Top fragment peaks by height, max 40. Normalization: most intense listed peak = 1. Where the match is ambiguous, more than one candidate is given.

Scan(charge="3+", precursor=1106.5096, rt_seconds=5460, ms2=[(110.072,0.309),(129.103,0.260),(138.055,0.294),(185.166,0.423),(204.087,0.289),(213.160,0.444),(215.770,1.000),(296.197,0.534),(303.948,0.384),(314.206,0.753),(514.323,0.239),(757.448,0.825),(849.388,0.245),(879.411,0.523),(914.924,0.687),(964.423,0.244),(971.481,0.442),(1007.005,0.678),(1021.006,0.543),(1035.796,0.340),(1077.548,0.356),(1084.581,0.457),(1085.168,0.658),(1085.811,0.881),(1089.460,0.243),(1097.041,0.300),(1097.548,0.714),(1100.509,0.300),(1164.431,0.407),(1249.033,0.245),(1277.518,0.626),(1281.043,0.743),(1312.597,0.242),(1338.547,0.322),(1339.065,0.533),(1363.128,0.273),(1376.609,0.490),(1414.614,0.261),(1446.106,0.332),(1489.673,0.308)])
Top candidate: LVTISKDPYEAC[Carbamidomethyl]DGAHALVIC[Carbamidomethyl]TEW[Dioxidation]DM[Oxidation]FK (unlikely)
Neutral mass: 3316.507 Da
Ions assigned:
b7 757.448
b3 314.206
y21++ 1281.043
b17++ 914.924
y9 1277.518
b19++ 1021.006
b3-H2O 296.197
b16++ 879.411
b2 213.160
b18++ 971.481
a2 185.166
y8 1164.431
b20++ 1077.548
y26+++ 1035.796
y24++ 1446.106
y22++ 1338.547
imm. H 110.072
y11 1489.673
precursor-H2O+++ 1100.509
y1-H2O 129.103
y13++ 849.388
b5 514.323

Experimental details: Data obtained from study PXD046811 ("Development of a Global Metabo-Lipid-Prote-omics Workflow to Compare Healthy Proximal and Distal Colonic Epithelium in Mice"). Species of origin: Mus musculus. The sample: genotype: wild type; health: healthy. Proteins were subjected to digestion with trypsin. The instrument was Q Exactive HF-X, and the fragmentation method was HCD.